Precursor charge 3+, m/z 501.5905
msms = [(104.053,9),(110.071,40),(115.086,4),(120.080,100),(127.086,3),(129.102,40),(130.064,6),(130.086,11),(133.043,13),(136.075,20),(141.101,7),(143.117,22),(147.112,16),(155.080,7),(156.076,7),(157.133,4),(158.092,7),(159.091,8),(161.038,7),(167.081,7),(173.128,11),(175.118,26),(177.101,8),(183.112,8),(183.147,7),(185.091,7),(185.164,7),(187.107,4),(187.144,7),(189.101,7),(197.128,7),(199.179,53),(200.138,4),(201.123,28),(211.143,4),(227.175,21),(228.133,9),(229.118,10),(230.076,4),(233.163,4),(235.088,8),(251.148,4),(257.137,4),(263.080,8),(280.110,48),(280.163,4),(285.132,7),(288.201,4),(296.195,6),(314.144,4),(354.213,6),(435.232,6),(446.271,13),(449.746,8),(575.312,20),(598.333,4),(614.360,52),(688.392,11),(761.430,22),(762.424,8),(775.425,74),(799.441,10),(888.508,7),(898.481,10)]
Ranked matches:
1. C(+57.02)FPSLHFPTQLR 0.99
Calculated monoisotopic mass: 1501.7500 Da
Mass error: -0.2 ppm
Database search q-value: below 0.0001
From protein: Uncharacterized protein (PTTT1_LOCUS14237, A0A8J9S2C8)
Residues: 60-71
Observed mass: 1501.750 Da
Peak assignments:
m/z 120.08: imm. F
m/z 614.36: y5
m/z 280.11: a2
m/z 110.07: imm. H
m/z 175.12: y1
m/z 761.43: y6
m/z 133.04: a1
m/z 898.48: y7
m/z 449.75: y7^2
m/z 158.09: y1-NH3
m/z 435.23: int PSLH
m/z 598.33: y10^2
m/z 288.20: y2

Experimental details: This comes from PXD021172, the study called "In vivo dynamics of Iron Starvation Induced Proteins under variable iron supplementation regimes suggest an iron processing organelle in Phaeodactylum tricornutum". The sample originates from Phaeodactylum tricornutum. Enzymatic digestion was performed using trypsin. MS instrument: Q Exactive Plus.